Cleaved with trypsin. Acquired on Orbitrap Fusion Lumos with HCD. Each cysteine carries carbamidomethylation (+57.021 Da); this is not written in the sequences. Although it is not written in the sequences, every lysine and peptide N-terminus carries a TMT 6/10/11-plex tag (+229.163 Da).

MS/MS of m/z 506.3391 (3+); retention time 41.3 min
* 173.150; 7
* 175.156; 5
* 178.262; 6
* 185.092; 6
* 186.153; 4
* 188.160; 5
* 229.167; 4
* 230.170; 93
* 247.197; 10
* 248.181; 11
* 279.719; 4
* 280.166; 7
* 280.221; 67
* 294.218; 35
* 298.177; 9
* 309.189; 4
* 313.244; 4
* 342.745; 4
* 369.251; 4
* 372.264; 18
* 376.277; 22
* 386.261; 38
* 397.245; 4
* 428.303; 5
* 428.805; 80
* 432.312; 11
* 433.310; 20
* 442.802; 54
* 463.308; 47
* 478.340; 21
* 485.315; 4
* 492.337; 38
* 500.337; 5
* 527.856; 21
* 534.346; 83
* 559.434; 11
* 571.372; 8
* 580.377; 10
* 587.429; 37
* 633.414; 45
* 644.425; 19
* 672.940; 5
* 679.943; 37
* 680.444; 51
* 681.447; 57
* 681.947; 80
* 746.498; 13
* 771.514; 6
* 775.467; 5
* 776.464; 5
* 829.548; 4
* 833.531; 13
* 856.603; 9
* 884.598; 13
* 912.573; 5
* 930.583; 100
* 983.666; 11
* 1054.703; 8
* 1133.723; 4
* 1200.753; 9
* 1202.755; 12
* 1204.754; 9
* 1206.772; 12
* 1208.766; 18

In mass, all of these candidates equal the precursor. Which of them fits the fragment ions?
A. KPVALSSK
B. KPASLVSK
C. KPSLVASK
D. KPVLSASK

C, sequence KPSLVASK. Matched fragment ions of the b and y series: 10 for A, 10 for B, 19 for C and 13 for D.

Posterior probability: 0.99
Peak assignments: 185.092 (internal PS), 230.170 (cleaved tag), 280.166 (internal PSL-H2O), 294.218 (b(1)++), 298.177 (internal PSL), 342.745 (b(2)++), 376.277 (y(1)), 386.261 (b(3)++), 397.245 (internal PSLV), 442.802 (b(4)++), 463.308 (y(2)), 492.337 (b(5)++), 500.337 (p-H2O+++), 527.856 (b(6)++), 534.346 (y(3)), 559.434 (a(1)), 571.372 (b(7)++), 587.429 (b(1)), 633.414 (y(4)), 746.498 (y(5)), 771.514 (b(3)), 833.531 (y(6)), 856.603 (a(4)), 884.598 (b(4)), 912.573 (y(7)-H2O), 930.583 (y(7)), 983.666 (b(5)), 1054.703 (b(6))